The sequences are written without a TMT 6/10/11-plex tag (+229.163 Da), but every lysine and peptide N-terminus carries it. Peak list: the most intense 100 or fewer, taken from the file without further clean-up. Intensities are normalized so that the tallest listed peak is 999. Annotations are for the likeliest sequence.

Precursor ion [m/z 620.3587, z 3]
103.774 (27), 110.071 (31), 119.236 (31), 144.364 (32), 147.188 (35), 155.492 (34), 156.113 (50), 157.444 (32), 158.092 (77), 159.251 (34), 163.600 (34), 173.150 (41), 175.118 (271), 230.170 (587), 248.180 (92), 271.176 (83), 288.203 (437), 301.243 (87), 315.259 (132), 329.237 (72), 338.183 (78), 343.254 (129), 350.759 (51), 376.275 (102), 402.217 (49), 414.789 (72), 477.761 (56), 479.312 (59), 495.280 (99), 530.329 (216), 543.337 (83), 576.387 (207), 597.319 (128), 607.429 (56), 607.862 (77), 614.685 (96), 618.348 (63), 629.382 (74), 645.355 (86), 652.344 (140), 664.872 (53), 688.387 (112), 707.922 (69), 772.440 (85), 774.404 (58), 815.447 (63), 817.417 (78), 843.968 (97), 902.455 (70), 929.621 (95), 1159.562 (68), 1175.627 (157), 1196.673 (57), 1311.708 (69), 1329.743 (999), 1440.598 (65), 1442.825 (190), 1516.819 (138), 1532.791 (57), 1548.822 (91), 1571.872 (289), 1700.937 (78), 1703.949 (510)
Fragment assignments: 175.118 (y(1) +R), 288.203 (y(2) +L), 530.329 (y(4) +LE), 645.355 (y(5) +D), 774.404 (y(6) +E), 902.455 (y(7) +Q), 1159.562 (y(9) +QE), 1516.819 (y(10) +K), 343.254 (b(1) +I), 350.759 (b(2) 2+ +K), 414.789 (b(3) 2+ +Q), 479.312 (b(4) 2+ +E), 543.337 (b(5) 2+ +Q), 607.862 (b(6) 2+ +E), 1329.743 (b(7) +D), 1442.825 (b(8) +L), 1571.872 (b(9) +E), 158.092 (y(1)-NH3), 271.176 (y(2)-NH3), 315.259 (a(1)), 614.685 (p-NH3 3+), 230.170 (whole tag)
Candidate: IKQEQEDLELR, 99%
PTMs: only the fixed ones; Elemental formula: C75[13C]8H141N19[15N]2O26; Precursor mass error: -1.2 ppm; Intensity explained: 55%; Bonds covered: 10 of 10; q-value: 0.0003; Species: Canis lupus; Neutral mass: 1858.054 Da; Order taken from the database: none

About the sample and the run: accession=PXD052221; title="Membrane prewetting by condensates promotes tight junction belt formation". Source species: Canis lupus familiaris. Sample conditions: strain: MDCK-II. The enzyme used for digestion was trypsin. MS instrument: Orbitrap Fusion Lumos.